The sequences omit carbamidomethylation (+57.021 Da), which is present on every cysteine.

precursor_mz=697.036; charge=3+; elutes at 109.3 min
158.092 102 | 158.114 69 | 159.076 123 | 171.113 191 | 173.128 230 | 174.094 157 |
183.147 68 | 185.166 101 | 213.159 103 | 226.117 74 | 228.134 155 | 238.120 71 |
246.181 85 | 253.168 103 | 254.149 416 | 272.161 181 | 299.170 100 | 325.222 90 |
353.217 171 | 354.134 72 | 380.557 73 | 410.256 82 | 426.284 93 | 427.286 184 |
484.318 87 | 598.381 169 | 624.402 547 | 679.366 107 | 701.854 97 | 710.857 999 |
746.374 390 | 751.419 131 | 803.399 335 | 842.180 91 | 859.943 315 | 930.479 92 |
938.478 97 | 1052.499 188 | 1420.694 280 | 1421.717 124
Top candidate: GLTVLNAPGTIDADYRGEVK (strong)
Cleavages seen: 9 of 19 | Protein's organism: Aquifex aeolicus | Neutral mass: 2088.086 Da | Order taken from the database: G1-L2, P8-I11, D12-D14, Y15-E18, V19-K20
Peak assignments: 246.181 [y2]; 751.419 [y6]; 1052.499 [y9]; 1420.694 [y13]; 710.857 [y13(2+)]; 746.374 [y14(2+)]; 803.399 [y15(2+)]; 859.943 [y16(2+)]; 171.113 [b2]; 272.161 [b3]; 484.318 [b5]; 701.854 [y13-H2O(2+)]; 254.149 [b3-H2O]; 353.217 [b4-H2O]; 159.076 [GT internal]; 185.166 [VL-CO internal]; 213.159 [VL internal]; 226.117 [APG internal]; 228.134 [LN internal]; 299.170 [LNA internal]

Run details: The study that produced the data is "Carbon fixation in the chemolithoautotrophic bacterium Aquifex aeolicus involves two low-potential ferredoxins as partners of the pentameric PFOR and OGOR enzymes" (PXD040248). The sample is from Aquifex aeolicus. Experimental condition: strain: VF5; material: cells; medium: SME mineral medium with H2/CO2 and thiosulfate; time: late exponential phase; extract: soluble fraction. Digest: trypsin. Acquired on Q Exactive with HCD.